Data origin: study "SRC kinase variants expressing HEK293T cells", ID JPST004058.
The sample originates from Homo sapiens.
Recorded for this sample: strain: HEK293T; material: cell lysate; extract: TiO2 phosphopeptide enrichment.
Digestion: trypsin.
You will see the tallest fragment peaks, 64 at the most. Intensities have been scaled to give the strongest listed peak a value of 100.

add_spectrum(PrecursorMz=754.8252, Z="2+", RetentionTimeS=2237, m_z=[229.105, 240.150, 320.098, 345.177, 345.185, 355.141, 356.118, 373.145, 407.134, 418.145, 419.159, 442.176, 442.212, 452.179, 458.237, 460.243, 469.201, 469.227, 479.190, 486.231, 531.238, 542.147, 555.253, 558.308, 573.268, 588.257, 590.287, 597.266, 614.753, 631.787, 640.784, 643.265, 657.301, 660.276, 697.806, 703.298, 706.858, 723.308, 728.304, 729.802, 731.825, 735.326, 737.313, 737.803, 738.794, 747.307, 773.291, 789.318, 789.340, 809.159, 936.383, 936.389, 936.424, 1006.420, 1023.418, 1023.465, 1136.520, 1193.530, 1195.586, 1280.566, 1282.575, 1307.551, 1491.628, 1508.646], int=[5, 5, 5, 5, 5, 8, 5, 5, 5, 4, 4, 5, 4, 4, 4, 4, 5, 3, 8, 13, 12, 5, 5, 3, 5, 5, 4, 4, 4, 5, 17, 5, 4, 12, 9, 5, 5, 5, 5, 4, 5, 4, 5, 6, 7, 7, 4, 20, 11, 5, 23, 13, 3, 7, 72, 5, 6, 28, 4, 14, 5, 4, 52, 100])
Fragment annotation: 418.15 y2, 531.24 y3, 660.28 y4, 789.32 y5, 936.39 y6, 1023.42 y7, 1136.52 y8, 1193.53 y9, 597.27 y9++, 1280.57 y10, 640.78 y10++, 697.81 y11++, 373.15 b4, 486.23 b5, 573.27 b6, 588.26 y9-H2O++, 631.79 y10-H2O++, 355.14 b4-H2O, 356.12 b4-NH3, 469.20 b5-NH3, 555.25 b6-H2O, 703.30 b7-NH3, 458.24 a5, 1508.65 precursor, 345.18 SGLS internal
Best hit: NNSGLSFEELY[+79.9663]R (prob. 0.99)
Monoisotopic mass: 1507.6344 Da
Matched intensity: 60%
Bonds covered: 10 of 11
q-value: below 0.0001
Taxon: Homo sapiens
Order not fixed by the main ion series: Y11-R12